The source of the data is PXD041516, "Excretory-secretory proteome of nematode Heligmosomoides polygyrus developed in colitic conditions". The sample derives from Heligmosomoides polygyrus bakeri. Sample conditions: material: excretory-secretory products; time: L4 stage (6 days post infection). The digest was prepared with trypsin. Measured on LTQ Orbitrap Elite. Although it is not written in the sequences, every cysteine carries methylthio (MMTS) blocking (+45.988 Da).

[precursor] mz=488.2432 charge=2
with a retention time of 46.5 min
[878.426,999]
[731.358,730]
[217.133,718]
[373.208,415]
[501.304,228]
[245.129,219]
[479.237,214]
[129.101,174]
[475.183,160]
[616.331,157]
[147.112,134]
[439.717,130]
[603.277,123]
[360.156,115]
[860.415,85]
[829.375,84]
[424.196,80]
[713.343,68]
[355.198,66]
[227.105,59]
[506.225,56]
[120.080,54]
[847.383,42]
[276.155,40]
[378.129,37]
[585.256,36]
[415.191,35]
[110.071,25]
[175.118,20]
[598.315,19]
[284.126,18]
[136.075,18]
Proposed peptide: PFDDKPEK
Assignment confidence: 99%
Monoisotopic mass: 974.4709 Da
Mass error: +1.0 ppm
Matched intensity: 96%
Observed mass: 974.472 Da
Termini: one end was not made by the enzyme
Fragment assignments: 878.426 -> y7; 731.358 -> y6; 217.133 -> a2; 373.208 -> y3; 501.304 -> y4; 245.129 -> b2; 479.237 -> p-H2O^2+; 129.101 -> y1-H2O; 475.183 -> b4; 616.331 -> y5; 147.112 -> y1; 439.717 -> y7^2+; 603.277 -> b5; 360.156 -> b3; 860.415 -> y7-H2O; 829.375 -> b7; 713.343 -> y6-H2O; 355.198 -> y3-H2O; 227.105 -> int PE; 506.225 -> int FDDK; 120.080 -> immonium F; 276.155 -> y2; 378.129 -> int FDD; 415.191 -> b7^2+; 598.315 -> y5-H2O